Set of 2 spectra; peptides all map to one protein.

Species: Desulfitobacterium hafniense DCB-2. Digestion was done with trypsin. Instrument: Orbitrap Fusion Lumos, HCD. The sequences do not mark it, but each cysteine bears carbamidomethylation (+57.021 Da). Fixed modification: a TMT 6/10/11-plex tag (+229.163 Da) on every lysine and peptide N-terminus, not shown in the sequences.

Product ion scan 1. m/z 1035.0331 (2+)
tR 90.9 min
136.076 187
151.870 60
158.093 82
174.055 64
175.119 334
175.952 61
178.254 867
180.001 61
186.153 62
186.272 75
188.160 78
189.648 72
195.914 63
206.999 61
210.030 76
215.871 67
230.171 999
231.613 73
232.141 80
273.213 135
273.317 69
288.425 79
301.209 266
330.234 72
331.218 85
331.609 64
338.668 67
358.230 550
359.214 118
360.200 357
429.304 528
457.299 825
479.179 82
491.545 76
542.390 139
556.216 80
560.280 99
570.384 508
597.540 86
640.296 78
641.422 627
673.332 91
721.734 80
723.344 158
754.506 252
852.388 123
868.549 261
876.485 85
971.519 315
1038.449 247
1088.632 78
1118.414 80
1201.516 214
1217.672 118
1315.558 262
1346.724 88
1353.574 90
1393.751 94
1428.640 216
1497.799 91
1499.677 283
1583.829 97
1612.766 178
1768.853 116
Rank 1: AGVIALNYGEEYAEQGR (very high)
Assigned peaks:
imm. Y 136.076
y1-NH3 158.093
y1 175.119
intact tag 230.171
y2 232.141
a1 273.213
b1 301.209
a2 330.234
b2 358.230
y3 360.200
a3 429.304
b3 457.299
int(YGEE) 479.179
a4 542.390
y5 560.280
b4 570.384
b5 641.422
y6 723.344
b6 754.506
y7 852.388
b7 868.549
y9 1038.449
b9 1088.632
y10 1201.516
b10 1217.672
y11 1315.558
b11 1346.724
y12 1428.640
y13 1499.677
y14 1612.766
y16 1768.853

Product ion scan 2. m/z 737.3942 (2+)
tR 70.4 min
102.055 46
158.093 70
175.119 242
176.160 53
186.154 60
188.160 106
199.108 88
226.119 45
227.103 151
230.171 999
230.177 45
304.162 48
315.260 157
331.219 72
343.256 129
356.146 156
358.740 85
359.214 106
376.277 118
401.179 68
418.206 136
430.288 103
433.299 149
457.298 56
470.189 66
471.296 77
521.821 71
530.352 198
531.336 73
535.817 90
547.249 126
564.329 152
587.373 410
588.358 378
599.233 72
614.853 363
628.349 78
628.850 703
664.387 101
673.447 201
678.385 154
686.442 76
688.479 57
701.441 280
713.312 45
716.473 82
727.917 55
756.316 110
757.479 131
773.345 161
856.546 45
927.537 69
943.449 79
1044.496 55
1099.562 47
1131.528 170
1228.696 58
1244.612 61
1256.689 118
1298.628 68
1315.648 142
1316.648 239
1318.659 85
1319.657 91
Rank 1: LSTGLPEENER (very high)
Assigned peaks:
imm. E 102.055
y1-NH3 158.093
y1 175.119
intact tag 230.171
y2 304.162
a1 315.260
b1 343.256
int(PEE) 356.146
y3-NH3 401.179
y3 418.206
b2 430.288
int(PEEN) 470.189
b3 531.336
y4 547.249
b4 588.358
int(PEENE) 599.233
a5 673.447
b5 701.441
y6-NH3 756.316
y6 773.345
b7 927.537
y8 943.449
y9 1044.496
y10 1131.528
Probably mixed in: EKPQEGEVVAVGPGK [z=3] - y1 376.277, y2 433.299, y3 530.352, y4 587.373, y5 686.442, b2 716.473, y6 757.479, y7 856.546, b7 1256.689

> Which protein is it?
Histidinol-phosphate aminotransferase (hisC, B8FP20).

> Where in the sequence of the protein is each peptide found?
AGVIALNYGEEYAEQGR (259-275), LSTGLPEENER (340-350).

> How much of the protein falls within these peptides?
28 of its 360 residues (8%).